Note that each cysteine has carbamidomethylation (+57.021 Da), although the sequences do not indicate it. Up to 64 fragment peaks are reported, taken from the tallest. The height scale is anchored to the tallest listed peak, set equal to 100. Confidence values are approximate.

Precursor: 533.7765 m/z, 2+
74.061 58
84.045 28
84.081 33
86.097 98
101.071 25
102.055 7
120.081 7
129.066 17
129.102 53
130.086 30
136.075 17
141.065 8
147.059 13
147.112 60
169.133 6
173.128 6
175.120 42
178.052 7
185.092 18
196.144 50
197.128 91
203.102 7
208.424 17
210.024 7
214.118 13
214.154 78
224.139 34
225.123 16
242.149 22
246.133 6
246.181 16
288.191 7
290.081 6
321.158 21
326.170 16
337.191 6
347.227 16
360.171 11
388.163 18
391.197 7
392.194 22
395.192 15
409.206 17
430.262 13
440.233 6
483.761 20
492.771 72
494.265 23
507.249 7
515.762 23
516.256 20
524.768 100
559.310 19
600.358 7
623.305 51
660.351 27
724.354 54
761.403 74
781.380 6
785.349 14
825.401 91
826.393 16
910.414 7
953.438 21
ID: QLTTEM(ox)TVK
Certainty: 99%
Chemical formula: C44H79N11O17S
Calculated mass: 1065.5376 Da
Share of listed intensity explained: 62%
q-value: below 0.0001
Peak assignments: 74.061 (imm(T)), 84.045 (imm(E-H2O)), 84.081 (imm(K-NH3)), 86.097 (imm(L/I)), 101.071 (a1), 102.055 (imm(E)), 129.102 (y1-H2O), 130.086 (y1-NH3), 147.112 (y1), 185.092 (int. TT-H2O), 203.102 (int. TT), 214.154 (a2), 224.139 (b2-H2O), 225.123 (b2-NH3), 242.149 (b2), 246.181 (y2), 326.170 (b3-NH3), 347.227 (y3), 430.262 (y4-CH4SO), 494.265 (y4), 524.768 (precursor-H2O++), 559.310 (y5-CH4SO), 623.305 (y5), 660.351 (y6-CH4SO), 724.354 (y6), 761.403 (y7-CH4SO), 825.401 (y7)

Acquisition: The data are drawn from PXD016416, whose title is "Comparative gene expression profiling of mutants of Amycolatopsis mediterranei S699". Source organism: Amycolatopsis mediterranei S699. Sample details: material: cells. enzyme=trypsin. The instrument used was Q Exactive.